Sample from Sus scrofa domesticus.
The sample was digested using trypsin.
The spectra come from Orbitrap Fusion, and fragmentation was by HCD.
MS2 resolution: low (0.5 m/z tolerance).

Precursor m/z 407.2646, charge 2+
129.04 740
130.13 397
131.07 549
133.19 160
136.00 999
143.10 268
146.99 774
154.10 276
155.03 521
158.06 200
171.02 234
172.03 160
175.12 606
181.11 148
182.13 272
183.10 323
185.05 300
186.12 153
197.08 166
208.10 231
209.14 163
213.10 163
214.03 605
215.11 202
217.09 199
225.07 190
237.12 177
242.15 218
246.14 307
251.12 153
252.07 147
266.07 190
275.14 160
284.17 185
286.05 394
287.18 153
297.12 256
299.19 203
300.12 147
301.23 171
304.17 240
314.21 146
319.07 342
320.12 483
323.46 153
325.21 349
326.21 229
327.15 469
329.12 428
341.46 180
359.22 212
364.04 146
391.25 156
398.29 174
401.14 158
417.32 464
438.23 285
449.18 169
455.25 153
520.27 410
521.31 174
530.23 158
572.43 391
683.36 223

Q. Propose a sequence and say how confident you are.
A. LQGGVLVK
Reliability: 98%

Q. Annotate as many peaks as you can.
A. 129.04 -> y1-H2O, 146.99 -> y1, 214.03 -> a2, 225.07 -> b2-NH3, 242.15 -> b2, 246.14 -> y2, 299.19 -> b3, 359.22 -> y3, 398.29 -> precursor-H2O 2+, 438.23 -> b5-NH3, 455.25 -> b5, 572.43 -> y6

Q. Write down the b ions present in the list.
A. b2, b3 and b5.

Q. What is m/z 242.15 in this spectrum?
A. m/z 242.15 is assigned as b2, that is, the first 2 residues (LQ), charge 1+.